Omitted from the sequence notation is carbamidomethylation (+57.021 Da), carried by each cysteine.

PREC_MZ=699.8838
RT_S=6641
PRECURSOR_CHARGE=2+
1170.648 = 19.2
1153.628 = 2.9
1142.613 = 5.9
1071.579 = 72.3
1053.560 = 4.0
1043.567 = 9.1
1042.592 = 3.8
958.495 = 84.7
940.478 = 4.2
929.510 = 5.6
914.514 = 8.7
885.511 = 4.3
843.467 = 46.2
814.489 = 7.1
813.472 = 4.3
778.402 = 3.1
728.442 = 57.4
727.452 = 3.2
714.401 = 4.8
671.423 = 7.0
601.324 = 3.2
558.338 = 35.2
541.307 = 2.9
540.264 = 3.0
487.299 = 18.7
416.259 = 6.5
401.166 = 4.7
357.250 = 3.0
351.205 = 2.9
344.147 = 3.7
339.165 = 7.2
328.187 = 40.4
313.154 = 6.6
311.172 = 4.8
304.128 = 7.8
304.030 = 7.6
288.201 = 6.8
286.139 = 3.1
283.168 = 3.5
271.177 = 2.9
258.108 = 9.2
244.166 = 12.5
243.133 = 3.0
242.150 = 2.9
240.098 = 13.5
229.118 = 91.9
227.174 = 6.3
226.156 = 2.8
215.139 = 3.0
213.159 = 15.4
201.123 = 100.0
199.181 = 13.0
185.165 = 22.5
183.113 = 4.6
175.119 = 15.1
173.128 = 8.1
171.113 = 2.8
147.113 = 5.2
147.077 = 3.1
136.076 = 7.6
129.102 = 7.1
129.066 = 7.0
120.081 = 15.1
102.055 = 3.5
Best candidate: DIVLDN(deam)GLAAQLR [99%]
Formula: C60H103N17O21
Theoretical neutral mass: 1397.7514 Da
Precursor mass error: +1.1 ppm
Matched intensity: 74%
Bond coverage: 11 of 12
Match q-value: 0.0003
Protein: Phenylalanine--tRNA ligase beta subunit (pheT, A0AAI8MMG0)
Position in protein: 281-293
Species: Helicobacter cinaedi
Neutral mass: 1397.753 Da
Order taken from the database: D1-I2
Labelled peaks: 171.113 -> internal-GL; 175.119 -> y(1); 185.165 -> internal-IV-CO; 201.123 -> a(2); 213.159 -> internal-IV; 229.118 -> b(2); 242.150 -> internal-QL; 271.177 -> y(2)-NH3; 286.139 -> internal-N(deam)GL; 288.201 -> y(2); 328.187 -> b(3); 344.147 -> internal-LDN(deam); 401.166 -> internal-LDN(deam)G; 416.259 -> y(3); 487.299 -> y(4); 541.307 -> y(5)-NH3; 558.338 -> y(5); 671.423 -> y(6); 728.442 -> y(7); 843.467 -> y(8); 940.478 -> y(9)-H2O; 958.495 -> y(9); 1053.560 -> y(10)-H2O; 1071.579 -> y(10); 1153.628 -> y(11)-NH3; 1170.648 -> y(11)

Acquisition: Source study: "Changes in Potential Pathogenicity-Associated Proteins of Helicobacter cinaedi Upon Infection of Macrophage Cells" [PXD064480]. Sample source (organism): Helicobacter cinaedi CCUG 18818 = ATCC BAA-847. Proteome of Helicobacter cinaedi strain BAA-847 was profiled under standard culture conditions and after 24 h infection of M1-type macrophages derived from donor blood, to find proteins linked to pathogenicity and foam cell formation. Experimental condition: strain: ATCC BAA-847. The digest was prepared with trypsin. Instrument for these spectra: Q Exactive HF.